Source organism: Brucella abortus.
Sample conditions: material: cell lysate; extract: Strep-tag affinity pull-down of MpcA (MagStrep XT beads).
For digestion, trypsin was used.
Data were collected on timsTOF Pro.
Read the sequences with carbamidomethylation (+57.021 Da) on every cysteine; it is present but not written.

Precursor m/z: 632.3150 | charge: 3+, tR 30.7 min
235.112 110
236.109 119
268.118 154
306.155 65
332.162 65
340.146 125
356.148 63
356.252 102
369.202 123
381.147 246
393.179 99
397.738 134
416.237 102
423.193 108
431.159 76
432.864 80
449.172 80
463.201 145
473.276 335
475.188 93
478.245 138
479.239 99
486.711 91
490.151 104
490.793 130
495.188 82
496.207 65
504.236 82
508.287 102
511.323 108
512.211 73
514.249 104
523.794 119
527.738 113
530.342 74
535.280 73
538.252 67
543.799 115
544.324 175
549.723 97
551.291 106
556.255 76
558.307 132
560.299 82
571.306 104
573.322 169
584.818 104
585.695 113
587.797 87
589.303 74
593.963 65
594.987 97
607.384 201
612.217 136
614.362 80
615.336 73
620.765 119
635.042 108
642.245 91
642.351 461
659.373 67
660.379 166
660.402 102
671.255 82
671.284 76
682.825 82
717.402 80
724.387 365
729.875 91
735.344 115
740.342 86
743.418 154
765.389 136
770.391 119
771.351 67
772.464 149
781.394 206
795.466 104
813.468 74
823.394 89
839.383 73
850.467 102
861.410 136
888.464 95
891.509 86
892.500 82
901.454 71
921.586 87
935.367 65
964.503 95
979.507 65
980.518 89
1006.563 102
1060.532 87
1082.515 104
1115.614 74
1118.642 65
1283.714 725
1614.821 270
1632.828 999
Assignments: 544.32 is y6+; 397.74 is y8++; 891.51 is y9+; 1115.61 is y11+; 558.31 is y11++; 1283.71 is y13+; 642.35 is y13++; 781.39 is y15++; 1632.83 is y16+; 449.17 is b4+; 740.34 is b14++; 584.82 is y12-H2O++; 1614.82 is y16-H2O+; 431.16 is b4-H2O+; 823.39 is b16-H2O++; 235.11 is a2+; 332.16 is internal YPA
Candidates: {"DFADYPAHSPHLGAIAGR": 0.99}
Chemical formula: C85H123N25O25
Precursor mass error: +5.8 ppm
Explained intensity: 30%
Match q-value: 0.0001
Taxon: Brucella abortus
Neutral mass: 1893.923 Da
Order not fixed by the main ion series: D1-F2, P6-A7, H8-S9, H11-L12, G13-A14, I15-R18